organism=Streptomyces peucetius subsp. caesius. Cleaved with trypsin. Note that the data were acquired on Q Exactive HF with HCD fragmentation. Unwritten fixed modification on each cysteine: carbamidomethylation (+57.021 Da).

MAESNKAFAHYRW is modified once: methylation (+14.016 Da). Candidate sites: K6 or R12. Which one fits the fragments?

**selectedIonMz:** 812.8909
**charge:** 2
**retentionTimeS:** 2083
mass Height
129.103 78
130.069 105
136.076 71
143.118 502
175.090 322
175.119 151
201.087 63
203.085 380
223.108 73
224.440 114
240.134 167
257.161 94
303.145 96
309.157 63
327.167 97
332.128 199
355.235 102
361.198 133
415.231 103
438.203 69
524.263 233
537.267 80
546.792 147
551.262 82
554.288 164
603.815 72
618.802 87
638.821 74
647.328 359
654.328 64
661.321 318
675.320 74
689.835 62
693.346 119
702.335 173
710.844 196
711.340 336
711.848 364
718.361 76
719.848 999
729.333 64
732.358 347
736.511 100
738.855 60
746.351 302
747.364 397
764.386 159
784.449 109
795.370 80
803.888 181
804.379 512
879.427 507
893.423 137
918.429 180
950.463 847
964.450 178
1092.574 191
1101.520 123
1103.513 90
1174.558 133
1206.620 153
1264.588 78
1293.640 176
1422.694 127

ion(s): y5 at 732.358, y6 at 879.427 and y7 at 950.463 | fits: K6 | does not fit: R12. The peptide is MAESNK(+14.02)AFAHYRW, with the modification on K6.

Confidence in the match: high
Ions assigned: 136.076 -> imm Y, 175.090 -> a2, 201.087 -> internal AE, 203.085 -> b2, 257.161 -> internal NK(+14.02), 332.128 -> b3, 361.198 -> y2, 415.231 -> internal SNK(+14.02)A, 438.203 -> b8-18^2, 524.263 -> y3, 546.792 -> y8^2, 551.262 -> b10^2, 603.815 -> y9^2, 638.821 -> y10-17^2, 647.328 -> y10^2, 661.321 -> y4, 675.320 -> b6, 702.335 -> b12-17^2, 710.844 -> b12^2, 711.340 -> b12^2+i, 711.848 -> y11^2, 718.361 -> a7, 732.358 -> y5, 738.855 -> y12-17^2, 746.351 -> b7, 747.364 -> y12^2, 803.888 -> prec-18^2, 804.379 -> prec-17^2, 879.427 -> y6, 893.423 -> b8, 950.463 -> y7, 964.450 -> b9, 1092.574 -> y8, 1101.520 -> b10, 1206.620 -> y9, 1264.588 -> b11, 1293.640 -> y10, 1422.694 -> y11